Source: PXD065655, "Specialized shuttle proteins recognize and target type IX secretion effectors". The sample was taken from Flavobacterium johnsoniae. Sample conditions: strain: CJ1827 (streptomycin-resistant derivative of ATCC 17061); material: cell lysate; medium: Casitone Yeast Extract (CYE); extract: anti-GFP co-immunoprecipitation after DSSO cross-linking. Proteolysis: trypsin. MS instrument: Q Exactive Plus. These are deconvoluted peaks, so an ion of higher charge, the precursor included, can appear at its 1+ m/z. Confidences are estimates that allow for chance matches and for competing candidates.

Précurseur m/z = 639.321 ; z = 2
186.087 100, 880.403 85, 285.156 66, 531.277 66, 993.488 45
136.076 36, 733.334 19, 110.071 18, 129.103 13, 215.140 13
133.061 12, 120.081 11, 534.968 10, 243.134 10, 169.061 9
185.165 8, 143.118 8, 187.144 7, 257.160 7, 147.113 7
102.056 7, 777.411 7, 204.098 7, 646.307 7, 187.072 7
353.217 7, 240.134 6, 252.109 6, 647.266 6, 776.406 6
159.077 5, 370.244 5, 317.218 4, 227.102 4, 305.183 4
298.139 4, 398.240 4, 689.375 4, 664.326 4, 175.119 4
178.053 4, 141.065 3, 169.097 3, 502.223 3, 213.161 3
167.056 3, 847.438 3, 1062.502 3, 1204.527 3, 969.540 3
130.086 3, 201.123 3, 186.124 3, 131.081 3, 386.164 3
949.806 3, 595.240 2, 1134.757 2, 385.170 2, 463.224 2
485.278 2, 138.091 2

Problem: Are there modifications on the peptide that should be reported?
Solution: No reportable modification.

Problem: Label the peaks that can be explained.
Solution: {"imm. E": 102.056, "imm. F": 120.081, "y1-H2O": 129.103, "y1-NH3": 130.086, "int AS-CO": 131.081, "int AS-H2O": 141.065, "y1": 147.113, "int AS": 159.077, "b2-NH3": 169.061, "int VI-CO": 185.165, "b2": 186.087, "int VI": 213.161, "int PE": 227.102, "a3": 257.160, "b3": 285.156, "int PEA": 298.139, "y3": 305.183, "a4": 370.244, "int PEAS": 385.170, "b4": 398.240, "y5": 531.277, "y6": 646.307, "y7": 733.334, "y8": 880.403, "y9": 993.488}

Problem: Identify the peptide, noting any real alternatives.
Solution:
- ANVIFSDPEASK (confidence 99%)